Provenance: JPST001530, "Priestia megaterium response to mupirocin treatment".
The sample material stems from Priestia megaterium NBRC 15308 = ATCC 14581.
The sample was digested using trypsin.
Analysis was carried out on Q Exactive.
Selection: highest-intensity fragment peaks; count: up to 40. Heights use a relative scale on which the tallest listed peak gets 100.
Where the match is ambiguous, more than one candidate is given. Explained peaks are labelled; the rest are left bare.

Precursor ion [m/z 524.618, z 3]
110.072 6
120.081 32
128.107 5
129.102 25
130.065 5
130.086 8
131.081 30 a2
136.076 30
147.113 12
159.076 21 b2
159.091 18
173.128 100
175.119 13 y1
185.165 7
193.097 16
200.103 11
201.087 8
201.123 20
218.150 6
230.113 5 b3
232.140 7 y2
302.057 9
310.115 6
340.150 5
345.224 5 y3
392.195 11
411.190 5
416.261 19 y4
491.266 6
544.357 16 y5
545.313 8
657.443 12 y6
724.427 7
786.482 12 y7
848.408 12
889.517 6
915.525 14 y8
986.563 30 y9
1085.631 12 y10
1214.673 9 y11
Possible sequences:
1. SAAQEVAEEIKALGR, probability 99%
Chemical formula: C66H114N20O24
Monoisotopic mass: 1570.8315 Da
Explained intensity: 35%
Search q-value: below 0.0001
Protein match: Enoyl-[acyl-carrier-protein] reductase [NADPH] (fabL, A0A0B6AY38)
Measured neutral mass: 1570.832 Da
Order taken from the database: S1-A2